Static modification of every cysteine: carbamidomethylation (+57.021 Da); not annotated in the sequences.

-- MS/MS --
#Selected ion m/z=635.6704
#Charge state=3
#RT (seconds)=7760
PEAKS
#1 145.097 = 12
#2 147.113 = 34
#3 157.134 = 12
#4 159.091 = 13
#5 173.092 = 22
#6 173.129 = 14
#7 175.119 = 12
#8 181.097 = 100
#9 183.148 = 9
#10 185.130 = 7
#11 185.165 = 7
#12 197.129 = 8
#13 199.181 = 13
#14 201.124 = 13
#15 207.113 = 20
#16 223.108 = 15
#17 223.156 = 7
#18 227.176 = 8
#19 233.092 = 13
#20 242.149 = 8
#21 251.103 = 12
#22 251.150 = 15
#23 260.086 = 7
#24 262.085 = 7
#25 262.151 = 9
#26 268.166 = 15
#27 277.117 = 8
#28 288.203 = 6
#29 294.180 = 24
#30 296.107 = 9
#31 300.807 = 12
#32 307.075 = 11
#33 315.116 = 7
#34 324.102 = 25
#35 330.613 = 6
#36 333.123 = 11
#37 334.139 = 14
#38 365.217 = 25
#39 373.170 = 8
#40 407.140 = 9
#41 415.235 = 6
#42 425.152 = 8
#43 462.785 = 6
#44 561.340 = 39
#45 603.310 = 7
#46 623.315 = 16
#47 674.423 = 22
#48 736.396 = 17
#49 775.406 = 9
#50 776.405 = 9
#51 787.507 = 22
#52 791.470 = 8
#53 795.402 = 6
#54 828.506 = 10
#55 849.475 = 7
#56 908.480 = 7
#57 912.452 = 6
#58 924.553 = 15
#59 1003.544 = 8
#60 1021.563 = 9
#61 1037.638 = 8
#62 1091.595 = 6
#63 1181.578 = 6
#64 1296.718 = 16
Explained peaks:
m/z 147.11: y1
m/z 294.18: y2
m/z 365.22: y3
m/z 561.34: y5
m/z 674.42: y6
m/z 787.51: y7
m/z 924.55: y8
m/z 462.79: y8(2+)
m/z 1037.64: y9
m/z 1296.72: y12
m/z 324.10: b2
m/z 425.15: b3
m/z 407.14: b3-18
m/z 296.11: a2
m/z 260.09: internal-SGD
m/z 268.17: internal-PVA
m/z 333.12: internal-CTA
m/z 373.17: internal-ISGD
m/z 415.24: internal-PVAF
Proposed peptides: {"YCTAISGDLHILPVAFK": "confident"}
Chemical formula: C88H137N21O24S
Calculated monoisotopic mass: 1903.9866 Da
Error: +1.4 ppm
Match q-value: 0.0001
From protein: Receptor protein-tyrosine kinase (Egfr, A0ABK0LZB0)
Position in protein: 366-382
Observed mass: 1903.989 Da

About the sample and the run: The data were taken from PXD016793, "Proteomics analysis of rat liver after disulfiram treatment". The sample originates from Rattus norvegicus. Conditions of this sample: strain: Sprague-Dawley; material: liver; treatment: disulfiram; dose: 100 mg/kg body weight; medium: standard diet; time: 12 weeks. Digestion was done with trypsin. Instrument: Q Exactive (fragmentation by HCD).